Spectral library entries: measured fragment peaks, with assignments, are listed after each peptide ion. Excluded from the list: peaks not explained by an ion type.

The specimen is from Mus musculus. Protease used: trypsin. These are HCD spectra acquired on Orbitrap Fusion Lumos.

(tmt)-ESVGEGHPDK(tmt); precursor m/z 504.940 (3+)
167.093 110 internal GH-CO
195.088 49 internal GH
230.170 181 tag ion
294.681 141 y(3)^2
359.213 75 b(1)
376.276 473 y(1)
446.245 97 b(2)
463.232 51 b(7)^2
491.303 313 y(2)
517.319 66 a(3)
545.313 134 b(3)
588.355 999 y(3)
602.335 229 b(4)
703.382 130 a(5)
731.377 405 b(5)
760.404 65 a(6)
788.398 934 b(6)
897.461 85 a(7)
925.457 73 b(7)
Confidence: confident

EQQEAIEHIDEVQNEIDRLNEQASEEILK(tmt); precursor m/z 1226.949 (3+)
230.170 570 tag ion
240.098 541 b(2)-H2O
241.082 149 b(2)-NH3
258.108 520 b(2)
267.109 150 internal EH
329.146 333 internal QEA
368.157 404 b(3)-H2O
376.276 822 y(1)
380.193 146 internal IEH
386.167 178 b(3)
489.360 473 y(2)
497.199 388 b(4)-H2O
515.210 165 b(4)
568.237 284 b(5)-H2O
586.247 289 b(5)
602.444 357 y(3)
731.488 181 y(4)
829.968 603 y(12)^2
947.562 311 y(6)
965.433 268 b(8)
1018.599 235 y(7)
1065.568 159 y(16)^2
1121.087 148 y(17)-NH3^2
1146.657 217 y(8)
1221.280 145 prec-NH3^3
1243.652 299 y(19)^2
1301.166 441 y(20)^2
1301.666 999 y(20)^2 13C
1357.707 416 y(21)^2
1358.208 757 y(21)^2 13C
1426.235 271 y(22)^2
1426.739 781 y(22)^2 13C
1482.254 270 y(23)-NH3^2
1490.758 164 y(23)^2
1491.260 524 y(23)^2 13C
1502.821 145 y(11)
Confidence: confident

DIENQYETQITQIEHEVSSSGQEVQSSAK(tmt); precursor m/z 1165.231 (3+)
201.123 999 a(2)
229.118 368 b(2)
230.114 219 internal TQ
230.170 400 tag ion
243.109 209 internal NQ
267.109 193 internal EH
343.197 140 internal TQI
358.161 193 b(3)
376.276 641 y(1)
447.313 423 y(2)
472.205 118 b(4)
495.220 111 internal EHEV
509.236 141 internal IEHE
534.346 468 y(3)
583.235 129 b(5)-NH3
600.263 175 b(5)
621.377 960 y(4)
731.424 143 y(5)-H2O
732.410 234 y(5)-NH3
749.436 812 y(5)
848.504 500 y(6)
977.547 352 y(7)
1105.604 120 y(8)
1162.627 286 y(9)
1249.660 218 y(10)
1336.695 242 y(11)
1406.700 119 y(12)-NH3
1423.724 469 y(12)
1522.793 235 y(13)
1651.837 165 y(14)
1652.835 182 y(14) 13C
Confidence: confident